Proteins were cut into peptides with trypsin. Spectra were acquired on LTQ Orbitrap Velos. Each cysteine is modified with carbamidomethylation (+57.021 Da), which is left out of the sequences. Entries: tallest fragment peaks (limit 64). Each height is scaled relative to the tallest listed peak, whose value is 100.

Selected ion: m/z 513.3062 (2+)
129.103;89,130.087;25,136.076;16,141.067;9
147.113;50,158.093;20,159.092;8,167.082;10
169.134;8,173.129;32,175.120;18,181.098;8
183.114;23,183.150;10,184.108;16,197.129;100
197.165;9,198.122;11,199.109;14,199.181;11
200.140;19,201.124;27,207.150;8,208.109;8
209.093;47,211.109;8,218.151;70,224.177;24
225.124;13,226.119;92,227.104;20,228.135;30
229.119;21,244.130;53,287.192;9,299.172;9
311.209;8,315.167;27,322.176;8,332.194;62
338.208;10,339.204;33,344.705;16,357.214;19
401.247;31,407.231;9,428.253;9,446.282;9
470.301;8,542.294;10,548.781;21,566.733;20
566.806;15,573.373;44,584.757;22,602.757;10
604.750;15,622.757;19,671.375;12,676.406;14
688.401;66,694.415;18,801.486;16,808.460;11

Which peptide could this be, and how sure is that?
(-17.03)-QLLDKINAK
Assignment confidence: very high, 99%

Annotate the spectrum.
a2 197.129
y1-H2O 129.103
y2 218.151
y6 688.401
y3 332.194
internal DK 244.130
y1 147.113
y5 573.373
y7++ 401.247
internal IN 228.135
y3-NH3 315.167
y2-NH3 201.124
y1-NH3 130.087
internal LD 229.119
y2-H2O 200.140
internal LDK 357.214
b6 694.415
y7 801.486
y6++ 344.705
b6-H2O 676.406
b2 225.124
y6-NH3 671.375
b7 808.460
b3 338.208
internal INA 299.172
y4-NH3 428.253
y5++ 287.192
internal LLDK 470.301